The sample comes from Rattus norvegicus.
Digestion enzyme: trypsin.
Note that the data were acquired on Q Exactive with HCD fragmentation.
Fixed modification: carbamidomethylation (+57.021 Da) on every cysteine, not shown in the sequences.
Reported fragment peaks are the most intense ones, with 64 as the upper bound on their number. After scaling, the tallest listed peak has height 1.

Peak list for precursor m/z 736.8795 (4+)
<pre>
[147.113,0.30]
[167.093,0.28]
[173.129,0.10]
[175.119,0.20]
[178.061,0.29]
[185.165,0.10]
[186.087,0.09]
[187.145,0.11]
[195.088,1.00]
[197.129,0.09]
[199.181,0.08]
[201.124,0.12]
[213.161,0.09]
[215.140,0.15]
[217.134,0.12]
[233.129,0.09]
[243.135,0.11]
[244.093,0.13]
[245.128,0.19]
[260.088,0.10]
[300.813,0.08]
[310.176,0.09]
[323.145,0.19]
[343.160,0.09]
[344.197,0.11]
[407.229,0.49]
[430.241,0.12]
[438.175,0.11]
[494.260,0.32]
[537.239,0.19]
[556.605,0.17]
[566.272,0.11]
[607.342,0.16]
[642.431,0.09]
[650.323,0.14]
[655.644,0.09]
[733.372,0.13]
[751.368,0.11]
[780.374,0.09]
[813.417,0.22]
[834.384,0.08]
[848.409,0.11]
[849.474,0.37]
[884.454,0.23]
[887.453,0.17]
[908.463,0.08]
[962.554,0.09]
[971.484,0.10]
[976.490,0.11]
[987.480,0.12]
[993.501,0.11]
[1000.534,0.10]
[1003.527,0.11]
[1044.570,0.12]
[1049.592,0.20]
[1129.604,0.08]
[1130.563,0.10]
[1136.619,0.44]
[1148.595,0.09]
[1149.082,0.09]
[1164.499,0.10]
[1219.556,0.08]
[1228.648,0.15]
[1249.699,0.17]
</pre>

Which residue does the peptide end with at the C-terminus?
K = lysine.

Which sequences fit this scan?
  GHQDVITLEHAYHGHLSSLIEISPYK: 99%

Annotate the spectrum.
147.11 y1+
167.09 a2+
173.13 internal LS-CO
185.17 internal VI-CO
187.15 internal IT-CO
195.09 b2+
197.13 internal IT-H2O
201.12 internal LS
213.16 internal VI
215.14 internal IT
243.14 internal LE
244.09 internal QD
310.18 y2+
323.15 b3+
343.16 internal QDV
407.23 y3+
438.18 b4+
494.26 y4+
537.24 b5+
607.34 y5+
650.32 b6+
733.37 b7-H2O+
751.37 b7+
848.41 b15++
849.47 y7+
962.55 y8+
976.49 y17++
993.50 b9+
1049.59 y9+
1130.56 b10+
1136.62 y10+
1249.70 y11+
Probable co-eluting peptide: PFVELETNLPASR, charge 2, m/z 736.89; its peaks: y1+ 175.12, b2+ 245.13, b3+ 344.20, y4+ 430.24, y8+ 887.45, y11+ 1228.65